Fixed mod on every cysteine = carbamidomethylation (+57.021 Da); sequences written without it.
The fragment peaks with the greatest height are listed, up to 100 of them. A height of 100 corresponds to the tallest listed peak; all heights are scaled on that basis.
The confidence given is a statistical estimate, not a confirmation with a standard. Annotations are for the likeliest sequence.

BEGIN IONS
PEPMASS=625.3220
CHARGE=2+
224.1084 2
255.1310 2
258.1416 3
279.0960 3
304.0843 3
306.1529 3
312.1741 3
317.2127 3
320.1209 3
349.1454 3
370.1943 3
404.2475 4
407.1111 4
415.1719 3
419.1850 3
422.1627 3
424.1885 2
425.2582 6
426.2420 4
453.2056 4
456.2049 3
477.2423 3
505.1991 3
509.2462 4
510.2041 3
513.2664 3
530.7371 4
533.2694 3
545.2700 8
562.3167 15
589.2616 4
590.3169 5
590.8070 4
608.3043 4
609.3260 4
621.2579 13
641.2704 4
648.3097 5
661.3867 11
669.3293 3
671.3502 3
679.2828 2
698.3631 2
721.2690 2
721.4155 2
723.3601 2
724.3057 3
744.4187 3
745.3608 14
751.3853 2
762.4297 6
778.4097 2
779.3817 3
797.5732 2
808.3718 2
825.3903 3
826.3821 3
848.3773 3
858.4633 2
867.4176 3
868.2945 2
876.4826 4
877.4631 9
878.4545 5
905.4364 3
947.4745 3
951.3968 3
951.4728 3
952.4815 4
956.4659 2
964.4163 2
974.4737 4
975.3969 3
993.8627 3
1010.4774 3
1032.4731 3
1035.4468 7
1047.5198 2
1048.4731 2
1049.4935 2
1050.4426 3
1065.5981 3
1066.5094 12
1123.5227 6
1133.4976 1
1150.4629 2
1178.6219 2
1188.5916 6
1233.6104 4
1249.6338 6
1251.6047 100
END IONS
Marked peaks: 312.1741 y2, 425.2582 y3, 562.3167 y4, 661.3867 y5, 762.4297 y6, 877.4631 y7, 533.2694 y9++, 1178.6219 y10, 589.2616 b6, 825.3903 b8, 744.4187 y6-H2O, 1047.5198 y9-H2O, 1249.6338 precursor
Likeliest peptide: ALGMDTVHIHR
Chance of being right: 90%
PTMs: none
Molecular formula: C53H88N18O15S
Theoretical neutral mass: 1248.6397 Da
Precursor error: -8.2 ppm
Explained intensity: 16%
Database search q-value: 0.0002
Source protein: 5-oxoprolinase (Oplah, Q8K010)
Location: 502-512
Species: Mus musculus
Observed mass: 1248.629 Da
Order not shown by the fragments: G3-M4, H10-R11

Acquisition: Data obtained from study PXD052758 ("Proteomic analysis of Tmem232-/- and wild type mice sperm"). Species sampled: Mus musculus. Recorded for this sample: material: sperm from caudal epididymis; time: 8 weeks old; multiplexed genotypes: Tmem232 knockout and wild type. The digestion used trypsin. Run on timsTOF Pro. Note that fragments of known charge are reported as if singly charged.